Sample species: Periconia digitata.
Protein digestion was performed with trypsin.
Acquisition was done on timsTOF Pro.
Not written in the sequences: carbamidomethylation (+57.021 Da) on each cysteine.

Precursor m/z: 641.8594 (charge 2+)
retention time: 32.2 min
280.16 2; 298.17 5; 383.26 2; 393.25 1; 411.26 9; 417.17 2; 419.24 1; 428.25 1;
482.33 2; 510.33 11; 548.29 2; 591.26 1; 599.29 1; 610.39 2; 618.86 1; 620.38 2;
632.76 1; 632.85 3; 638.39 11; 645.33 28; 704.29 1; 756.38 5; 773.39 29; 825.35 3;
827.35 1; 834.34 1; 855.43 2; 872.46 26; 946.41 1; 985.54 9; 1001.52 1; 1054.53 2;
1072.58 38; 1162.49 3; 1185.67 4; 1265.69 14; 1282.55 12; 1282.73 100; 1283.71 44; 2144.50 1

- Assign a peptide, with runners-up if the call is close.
  PLSLVQPEMLR
Conf.: very strong

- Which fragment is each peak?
  419.24 = y3 | 548.29 = y4 | 645.33 = y5 | 773.39 = y6 | 872.46 = y7 | 985.54 = y8 | 1072.58 = y9 | 1185.67 = y10 | 298.17 = b3 | 411.26 = b4 | 510.33 = b5 | 638.39 = b6 | 756.38 = y6-NH3 | 855.43 = y7-NH3 | 280.16 = b3-H2O | 393.25 = b4-H2O | 620.38 = b6-H2O | 482.33 = a5 | 610.39 = a6 | 632.85 = p-H2O++ | 428.25 = internal SLVQ